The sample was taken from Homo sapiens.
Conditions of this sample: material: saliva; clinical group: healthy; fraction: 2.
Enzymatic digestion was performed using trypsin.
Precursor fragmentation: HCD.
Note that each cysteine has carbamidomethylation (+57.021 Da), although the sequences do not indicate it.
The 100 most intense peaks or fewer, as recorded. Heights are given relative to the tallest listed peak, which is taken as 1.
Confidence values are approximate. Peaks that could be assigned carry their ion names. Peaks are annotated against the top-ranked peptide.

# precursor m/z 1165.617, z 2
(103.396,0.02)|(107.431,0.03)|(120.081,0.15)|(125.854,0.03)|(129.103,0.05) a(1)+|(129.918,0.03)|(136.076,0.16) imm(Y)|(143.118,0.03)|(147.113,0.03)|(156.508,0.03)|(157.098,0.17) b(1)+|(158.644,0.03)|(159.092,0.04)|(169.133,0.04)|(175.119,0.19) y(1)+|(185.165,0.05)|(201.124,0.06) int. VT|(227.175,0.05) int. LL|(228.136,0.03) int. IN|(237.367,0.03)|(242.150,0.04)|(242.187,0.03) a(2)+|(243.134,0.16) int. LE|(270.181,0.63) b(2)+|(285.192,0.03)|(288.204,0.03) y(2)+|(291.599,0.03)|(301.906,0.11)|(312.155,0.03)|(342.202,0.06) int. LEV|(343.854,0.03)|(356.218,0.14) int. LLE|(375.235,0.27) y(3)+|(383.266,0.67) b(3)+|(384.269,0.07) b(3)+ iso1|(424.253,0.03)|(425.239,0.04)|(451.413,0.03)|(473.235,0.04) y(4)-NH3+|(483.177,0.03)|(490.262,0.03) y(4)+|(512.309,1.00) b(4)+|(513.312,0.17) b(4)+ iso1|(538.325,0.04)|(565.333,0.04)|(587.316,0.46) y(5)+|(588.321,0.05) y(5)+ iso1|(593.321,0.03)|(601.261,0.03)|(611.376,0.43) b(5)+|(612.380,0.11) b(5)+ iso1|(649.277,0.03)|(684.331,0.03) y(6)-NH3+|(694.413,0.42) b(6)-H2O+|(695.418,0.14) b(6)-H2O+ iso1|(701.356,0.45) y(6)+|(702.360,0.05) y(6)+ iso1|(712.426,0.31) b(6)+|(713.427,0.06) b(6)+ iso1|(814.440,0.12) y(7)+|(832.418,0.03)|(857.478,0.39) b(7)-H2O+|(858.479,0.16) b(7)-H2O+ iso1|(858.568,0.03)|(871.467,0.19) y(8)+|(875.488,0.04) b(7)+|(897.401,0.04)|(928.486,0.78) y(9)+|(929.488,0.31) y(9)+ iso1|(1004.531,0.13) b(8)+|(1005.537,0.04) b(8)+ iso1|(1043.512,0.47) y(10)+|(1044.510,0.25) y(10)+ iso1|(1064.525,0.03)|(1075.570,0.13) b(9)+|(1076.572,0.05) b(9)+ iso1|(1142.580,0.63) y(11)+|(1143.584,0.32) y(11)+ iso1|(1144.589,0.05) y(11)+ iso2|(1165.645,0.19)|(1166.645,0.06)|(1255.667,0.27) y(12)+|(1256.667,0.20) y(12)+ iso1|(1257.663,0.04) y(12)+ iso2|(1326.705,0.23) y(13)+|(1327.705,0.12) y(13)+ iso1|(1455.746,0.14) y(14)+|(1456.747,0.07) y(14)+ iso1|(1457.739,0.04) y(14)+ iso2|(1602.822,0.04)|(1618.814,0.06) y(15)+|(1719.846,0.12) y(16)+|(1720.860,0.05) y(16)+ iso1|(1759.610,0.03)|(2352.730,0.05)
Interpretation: (+43.01)-LLLEVTYEAIVDGGINPDSLR
Confidence in the match: 0.99
Modifications: carbamylation on the N-terminus | Bonds covered: 20 of 20 | From protein: Fatty acid synthase (FASN, P49327) | Residues: 81-101 | Organism: Homo sapiens | Precursor neutral mass: 2329.219 Da | Order not shown by the fragments: none